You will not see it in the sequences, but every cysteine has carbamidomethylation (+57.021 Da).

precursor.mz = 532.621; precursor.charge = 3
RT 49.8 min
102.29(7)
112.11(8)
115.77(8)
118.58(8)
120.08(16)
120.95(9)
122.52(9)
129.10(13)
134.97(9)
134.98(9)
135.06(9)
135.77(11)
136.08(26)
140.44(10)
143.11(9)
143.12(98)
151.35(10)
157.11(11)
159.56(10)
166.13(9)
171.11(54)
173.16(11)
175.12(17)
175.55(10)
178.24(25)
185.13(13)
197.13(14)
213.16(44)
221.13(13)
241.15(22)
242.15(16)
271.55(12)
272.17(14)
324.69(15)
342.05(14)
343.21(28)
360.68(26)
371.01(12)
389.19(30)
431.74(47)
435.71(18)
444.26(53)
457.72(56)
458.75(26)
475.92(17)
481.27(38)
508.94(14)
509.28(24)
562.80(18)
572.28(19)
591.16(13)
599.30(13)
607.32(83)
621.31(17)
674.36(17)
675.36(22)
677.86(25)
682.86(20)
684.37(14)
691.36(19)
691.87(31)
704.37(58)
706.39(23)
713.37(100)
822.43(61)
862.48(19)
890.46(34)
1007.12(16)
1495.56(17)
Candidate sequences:
1. AVAIVLDGLVYTAPR, carrying a calcium ion in place of two protons (+37.947 Da) at an undetermined site, probability 90%
From protein: Multifunctional fusion protein (secD, A0A2A6EEF7)
Location: 423-437
Taxon: Prevotella intermedia
Assigned peaks: imm(Y) at 136.08, a2 at 143.12, y1-H2O at 157.11, b2 at 171.11, y1 at 175.12, b3 at 242.15, y2 at 272.17, y3 at 343.21, y4 at 444.26, y13^3 at 475.92, y14^3 at 508.94, y14^3+i at 509.28, y5 at 607.32, y11^2 at 621.31, y12^2 at 677.86, y13-H2O^2 at 704.37, y6 at 706.39, y13^2 at 713.37, a9 at 862.48, b9 at 890.46

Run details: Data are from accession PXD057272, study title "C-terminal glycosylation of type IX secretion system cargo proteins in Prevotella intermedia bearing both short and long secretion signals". The sample originates from Prevotella intermedia ATCC 25611 = DSM 20706. Digestion protease: trypsin. The data come from Orbitrap Fusion Lumos.